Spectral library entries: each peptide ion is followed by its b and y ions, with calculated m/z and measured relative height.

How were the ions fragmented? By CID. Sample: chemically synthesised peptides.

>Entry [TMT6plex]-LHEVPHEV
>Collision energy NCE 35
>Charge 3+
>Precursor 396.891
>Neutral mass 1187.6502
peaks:
{118.086, 4} [y1] {240.660, 35} [b2++] {241.124, 16} [y4++] {247.129, 6} [y2] {305.182, 88} [b3++] {343.254, 20} [b1] {355.179, 49} [y6++] {384.188, 22} [y3]
{403.242, 4} [b5++] {423.709, 4} [y7++] {471.772, 82} [b6++] {480.313, 55} [b2] {481.241, 100} [y4] {536.293, 33} [b7++] {580.309, 16} [y5] {609.356, 16} [b3]
{708.424, 43} [b4] {709.352, 27} [y6]

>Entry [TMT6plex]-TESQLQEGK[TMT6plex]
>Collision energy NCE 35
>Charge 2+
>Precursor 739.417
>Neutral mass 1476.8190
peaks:
{331.218, 21} [b1] {376.276, 19} [y1] {433.297, 100} [y2] {460.260, 47} [b2] {547.292, 25} [b3] {562.340, 41} [y3] {574.311, 4} [y8++] {675.351, 83} [b4]
{690.398, 65} [y4] {788.435, 40} [b5] {803.482, 44} [y5] {916.494, 40} [b6] {931.541, 21} [y6] {1018.573, 69} [y7] {1045.536, 85} [b7] {1102.558, 15} [b8]
{1147.616, 19} [y8]

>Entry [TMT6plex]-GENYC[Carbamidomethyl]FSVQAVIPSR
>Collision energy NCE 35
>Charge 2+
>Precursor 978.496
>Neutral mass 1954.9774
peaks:
{287.192, 5} [b1] {359.204, 51} [y3] {416.234, 28} [b2] {472.288, 36} [y4] {530.277, 42} [b3] {571.356, 14} [y5] {632.329, 2} [y11++] {642.393, 30} [y6]
{693.341, 100} [b4] {713.861, 1} [y12++] {770.452, 34} [y7] {835.404, 1} [y14++] {853.371, 56} [b5] {869.520, 24} [y8] {956.552, 65} [y9] {1000.440, 29} [b6]
{1087.472, 41} [b7] {1103.621, 37} [y10] {1186.540, 36} [b8] {1263.651, 47} [y11] {1314.599, 35} [b9] {1385.636, 34} [b10] {1426.715, 28} [y12] {1484.704, 55} [b11]
{1540.758, 31} [y13] {1597.788, 55} [b12] {1669.800, 5} [y14] {1781.873, 12} [b14]

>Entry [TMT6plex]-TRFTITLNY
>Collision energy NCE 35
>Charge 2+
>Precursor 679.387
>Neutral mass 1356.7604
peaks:
{296.124, 3} [y2] {368.221, 1} [b4++] {424.763, 1} [b5++] {475.287, 4} [b6++] {487.319, 1} [b2] {510.256, 3} [y4] {514.282, 6} [y8++] {531.829, 17} [b7++]
{588.851, 100} [b8++] {623.340, 2} [y5] {634.387, 2} [b3] {848.519, 3} [b5] {949.567, 4} [b6] {1062.651, 6} [b7] {1176.694, 2} [b8]

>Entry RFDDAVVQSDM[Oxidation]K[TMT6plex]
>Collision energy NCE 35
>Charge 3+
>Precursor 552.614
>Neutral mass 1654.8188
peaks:
{262.159, 10} [y2++] {267.619, 2} [b4++] {303.138, 1} [b5++] {304.177, 2} [b2] {319.673, 14} [y3++] {352.672, 8} [b6++] {363.189, 60} [y4++] {376.276, 40} [y1]
{402.206, 59} [b7++] {419.204, 9} [b3] {427.218, 78} [y5++] {466.235, 27} [b8++] {476.752, 48} [y6++] {509.751, 53} [b9++] {523.311, 37} [y2] {526.286, 14} [y7++]
{534.231, 33} [b4] {561.805, 1} [y8++] {567.265, 8} [b10++] {605.268, 11} [b5] {619.318, 3} [y9++] {638.338, 31} [y3] {640.782, 14} [b11++] {676.832, 6} [y10++]
{704.336, 100} [b6] {725.370, 50} [y4] {750.366, 42} [y11++] {803.405, 67} [b7] {853.429, 18} [y5] {931.463, 31} [b8] {952.497, 2} [y6] {1018.495, 4} [b9]
{1133.522, 2} [b10]

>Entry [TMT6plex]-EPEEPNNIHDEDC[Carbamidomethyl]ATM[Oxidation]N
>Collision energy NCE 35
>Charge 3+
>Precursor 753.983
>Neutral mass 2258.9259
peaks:
{280.096, 6} [y2] {359.213, 1} [b1] {381.144, 6} [y3] {452.181, 2} [y4] {456.266, 1} [b2] {585.308, 4} [b3] {611.229, 4} [y10++] {612.212, 8} [y5]
{645.320, 42} [b9++] {668.251, 5} [y11++] {702.833, 13} [b10++] {714.351, 19} [b4] {725.272, 8} [y12++] {727.239, 29} [y6] {767.355, 12} [b11++] {773.798, 4} [y13++]
{824.868, 35} [b12++] {902.841, 1} [y15++] {904.883, 36} [b13++] {925.446, 2} [b6] {940.402, 100} [b14++] {990.926, 69} [b15++] {1039.489, 2} [b7] {1064.443, 32} [b16++]
{1108.367, 2} [y9]

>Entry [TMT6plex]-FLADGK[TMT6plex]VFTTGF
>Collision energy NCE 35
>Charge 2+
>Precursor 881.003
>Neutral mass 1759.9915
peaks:
{377.239, 30} [b1] {490.323, 19} [b2] {514.803, 3} [y7++] {543.313, 1} [y8++] {545.837, 28} [b6++] {561.360, 12} [b3] {572.271, 5} [y5] {595.371, 18} [b7++]
{600.827, 2} [y9++] {636.345, 5} [y10++] {668.905, 31} [b8++] {671.340, 4} [y6] {676.387, 100} [b4] {692.887, 4} [y11++] {719.429, 27} [b9++] {733.408, 19} [b5]
{769.953, 22} [b10++] {798.464, 67} [b11++] {1028.598, 2} [y7] {1085.619, 83} [y8] {1090.666, 4} [b6] {1189.734, 4} [b7] {1200.646, 11} [y9] {1271.683, 19} [y10]
{1336.803, 2} [b8] {1384.767, 7} [y11] {1437.851, 2} [b9]

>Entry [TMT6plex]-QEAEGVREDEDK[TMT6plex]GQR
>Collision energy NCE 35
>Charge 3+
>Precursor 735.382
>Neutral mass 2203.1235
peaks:
{303.178, 1} [y2] {358.229, 7} [b1] {359.232, 28} [y4++] {360.199, 3} [y3] {416.746, 6} [y5++] {481.267, 25} [y6++] {487.271, 17} [b2] {500.275, 7} [b7++]
{538.780, 7} [y7++] {558.308, 5} [b3] {564.796, 8} [b8++] {603.302, 2} [y8++] {622.309, 54} [b9++] {681.352, 5} [y9++] {686.831, 24} [b10++] {687.351, 42} [b4]
{717.457, 100} [y4] {730.886, 1} [y10++] {744.373, 44} [b5] {759.397, 38} [y11++] {823.918, 1} [y12++] {832.484, 7} [y5] {843.441, 4} [b6] {859.437, 24} [y13++]
{922.973, 4} [b12++] {923.958, 8} [y14++] {951.484, 4} [b13++] {961.526, 19} [y6] {999.542, 2} [b7] {1015.513, 35} [b14++] {1076.553, 5} [y7] {1128.585, 2} [b8]
{1205.596, 3} [y8] {1243.612, 11} [b9] {1372.654, 4} [b10] {1487.681, 8} [b11]

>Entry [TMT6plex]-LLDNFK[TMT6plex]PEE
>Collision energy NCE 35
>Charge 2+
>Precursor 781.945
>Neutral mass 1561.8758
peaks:
{343.254, 21} [b1] {374.156, 6} [y3] {456.338, 15} [b2] {571.365, 100} [b3] {595.371, 69} [b6++] {643.897, 6} [b7++] {685.408, 11} [b4] {708.419, 62} [b8++]
{731.414, 17} [y4] {832.477, 11} [b5] {878.482, 8} [y5] {992.525, 71} [y6] {1107.552, 17} [y7] {1189.734, 12} [b6] {1220.636, 18} [y8]

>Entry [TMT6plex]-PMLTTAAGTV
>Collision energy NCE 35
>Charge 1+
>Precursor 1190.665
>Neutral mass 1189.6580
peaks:
{458.263, 15} [b2] {571.348, 27} [b3] {672.395, 32} [b4] {773.443, 38} [b5] {844.480, 79} [b6] {915.517, 100} [b7] {972.539, 50} [b8] {1073.586, 60} [b9]